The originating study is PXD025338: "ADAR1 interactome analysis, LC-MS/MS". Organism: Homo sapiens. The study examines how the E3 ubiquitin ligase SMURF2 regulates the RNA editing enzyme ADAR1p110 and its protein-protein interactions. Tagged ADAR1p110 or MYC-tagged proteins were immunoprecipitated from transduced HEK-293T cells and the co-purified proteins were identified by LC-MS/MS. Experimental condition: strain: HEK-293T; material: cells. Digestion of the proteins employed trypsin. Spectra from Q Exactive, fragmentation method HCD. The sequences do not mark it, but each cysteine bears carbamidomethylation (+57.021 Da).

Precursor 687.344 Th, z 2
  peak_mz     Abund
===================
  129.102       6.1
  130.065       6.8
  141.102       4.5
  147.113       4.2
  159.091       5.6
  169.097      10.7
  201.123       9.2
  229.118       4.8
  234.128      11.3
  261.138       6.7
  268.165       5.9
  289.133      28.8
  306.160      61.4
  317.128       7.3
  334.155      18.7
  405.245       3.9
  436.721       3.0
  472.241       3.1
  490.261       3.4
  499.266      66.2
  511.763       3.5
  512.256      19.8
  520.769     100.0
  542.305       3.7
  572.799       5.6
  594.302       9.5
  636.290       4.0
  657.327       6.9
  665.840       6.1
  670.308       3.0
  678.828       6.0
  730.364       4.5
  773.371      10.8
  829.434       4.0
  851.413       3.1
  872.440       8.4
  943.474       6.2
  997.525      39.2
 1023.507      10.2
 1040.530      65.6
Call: WFPAVCAHSK(+43.01)K (85%)
PTMs: carbamylation on K10
Formula: C63H92N18O15S
Calculated mass: 1372.6710 Da
Explained intensity: 63%
Backbone bonds with an ion: 8 of 10
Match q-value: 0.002
Source protein: Double-stranded RNA-specific adenosine deaminase (ADAR, P55265)
Protein's organism: Homo sapiens
Precursor neutral mass: 1372.673 Da
Residues whose order the peaks leave open: C6-A7, S9-K10
Ion assignments:
129.102,y1-H2O
141.102,internal PA-CO
147.113,y1
159.091,imm W
169.097,internal PA
268.165,internal PAV
306.160,a2
334.155,b2
405.245,y3
436.721,y7++
472.241,y8++
511.763,y9-H2O++
512.256,y9-NH3++
520.769,y9++
542.305,y4
594.302,y10++
636.290,internal PAVCAH
678.828,parent-NH3++
773.371,y6
872.440,y7
943.474,y8
1023.507,y9-NH3
1040.530,y9